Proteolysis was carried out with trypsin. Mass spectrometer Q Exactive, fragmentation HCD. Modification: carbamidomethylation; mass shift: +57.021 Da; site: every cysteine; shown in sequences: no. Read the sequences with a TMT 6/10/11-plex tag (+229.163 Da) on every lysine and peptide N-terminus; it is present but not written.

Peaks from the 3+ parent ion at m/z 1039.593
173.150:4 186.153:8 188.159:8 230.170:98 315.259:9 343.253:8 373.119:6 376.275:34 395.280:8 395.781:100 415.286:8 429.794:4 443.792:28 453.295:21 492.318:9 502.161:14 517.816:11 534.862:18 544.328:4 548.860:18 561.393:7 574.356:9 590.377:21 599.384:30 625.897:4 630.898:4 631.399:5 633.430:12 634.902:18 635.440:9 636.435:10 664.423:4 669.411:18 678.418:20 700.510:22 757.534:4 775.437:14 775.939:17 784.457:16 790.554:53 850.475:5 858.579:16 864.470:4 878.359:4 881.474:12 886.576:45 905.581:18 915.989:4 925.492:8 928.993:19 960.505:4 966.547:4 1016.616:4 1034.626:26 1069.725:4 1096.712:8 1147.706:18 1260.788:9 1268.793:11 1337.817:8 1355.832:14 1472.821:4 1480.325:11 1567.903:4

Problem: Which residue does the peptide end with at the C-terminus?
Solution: Residue: lysine (K).

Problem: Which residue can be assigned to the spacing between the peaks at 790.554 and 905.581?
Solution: With a residue mass of 115.027, aspartate (D) matches the gap of 115.027.

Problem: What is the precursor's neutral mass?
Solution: 3115.757 Da. Working: subtract the proton mass 1.00728 from the m/z, then multiply by 3.

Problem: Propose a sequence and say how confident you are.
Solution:
1. LKGEPLTASPDCEIIEDGKK: firm

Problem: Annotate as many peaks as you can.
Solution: cleaved tag 230.170; a1 315.259; b1 343.253; int PDC 373.119; y1 376.275; y3^2 395.781; int KG 415.286; b4^2 443.792; y4^2 453.295; b5^2 492.318; int PDCE 502.161; y5^2 517.816; int KGE 544.328; b6^2 548.860; y6^2 574.356; b7-H2O^2 590.377; b7^2 599.384; b8-H2O^2 625.897; y7^2 630.898; y7^2 iso1 631.399; b8^2 634.902; b9-H2O^2 669.411; b9^2 678.418; b2 700.510; b3 757.534; y9^2 775.437; b11-NH3^2 775.939; b11^2 784.457; y3 790.554; a4 858.579; b12^2 864.470; y11^2 881.474; b4 886.576; y4 905.581; y12-H2O^2 915.989; b13^2 928.993; y13^2 960.505; y5-H2O 1016.616; y5 1034.626; b6 1096.712; y6 1147.706; y7 1260.788; b8 1268.793; b9-H2O 1337.817; b9 1355.832; b11 1567.903

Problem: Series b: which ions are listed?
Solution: b1, b2, b3, b4, b5, b6, b7, b8, b9, b11, b12 and b13.

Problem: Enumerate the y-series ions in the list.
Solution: y1, y3, y4, y5, y6, y7, y9, y11 and y13.

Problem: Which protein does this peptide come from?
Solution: Titin (Ttn, A2ASS6), residues 13574 to 13593.